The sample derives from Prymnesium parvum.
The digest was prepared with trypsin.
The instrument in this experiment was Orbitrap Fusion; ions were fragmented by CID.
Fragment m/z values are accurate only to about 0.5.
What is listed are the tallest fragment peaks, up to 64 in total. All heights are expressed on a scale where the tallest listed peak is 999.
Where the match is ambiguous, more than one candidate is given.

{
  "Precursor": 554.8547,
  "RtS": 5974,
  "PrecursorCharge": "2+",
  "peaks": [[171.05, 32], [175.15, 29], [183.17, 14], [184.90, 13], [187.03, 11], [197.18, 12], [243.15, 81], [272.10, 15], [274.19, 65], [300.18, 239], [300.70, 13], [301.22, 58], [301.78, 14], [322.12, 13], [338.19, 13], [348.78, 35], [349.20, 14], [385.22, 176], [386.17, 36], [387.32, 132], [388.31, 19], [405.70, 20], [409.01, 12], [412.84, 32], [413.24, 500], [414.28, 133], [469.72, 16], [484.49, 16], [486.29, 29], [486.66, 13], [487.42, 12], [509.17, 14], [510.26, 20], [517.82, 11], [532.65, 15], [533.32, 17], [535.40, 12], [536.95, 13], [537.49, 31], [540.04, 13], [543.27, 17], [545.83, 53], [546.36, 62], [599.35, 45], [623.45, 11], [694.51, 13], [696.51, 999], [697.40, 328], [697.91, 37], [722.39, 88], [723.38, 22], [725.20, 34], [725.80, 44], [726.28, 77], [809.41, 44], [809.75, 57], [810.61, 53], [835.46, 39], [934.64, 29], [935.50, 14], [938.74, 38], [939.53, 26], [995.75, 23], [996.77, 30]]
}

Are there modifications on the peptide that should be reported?
No, none to report.

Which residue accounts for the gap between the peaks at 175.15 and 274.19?
Peak-to-peak difference 99.04; matches valine (V), residue mass 99.07.

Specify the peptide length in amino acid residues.
It contains 10 residues.

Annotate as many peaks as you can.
{"b2": 171.05, "y1": 175.15, "y2": 274.19, "b3": 300.18, "y6++": 348.78, "a4": 385.22, "y3": 387.32, "y3 13C": 388.31, "b4": 413.24, "b4 13C": 414.28, "y4": 486.29, "b5": 510.26, "precursor-H2O++": 545.83, "y5": 599.35, "y6": 696.51, "y6 13C": 697.40, "b7": 722.39, "b7 13C": 723.38, "y7": 809.75, "b8": 835.46, "b9": 934.64, "b9 13C": 935.50, "y8": 938.74, "y9": 995.75}

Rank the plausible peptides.
1. LGELPLVLVR - confident, 99%

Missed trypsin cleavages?
None present.

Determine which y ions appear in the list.
y1, y2, y3, y4, y5, y6, y7, y8 and y9.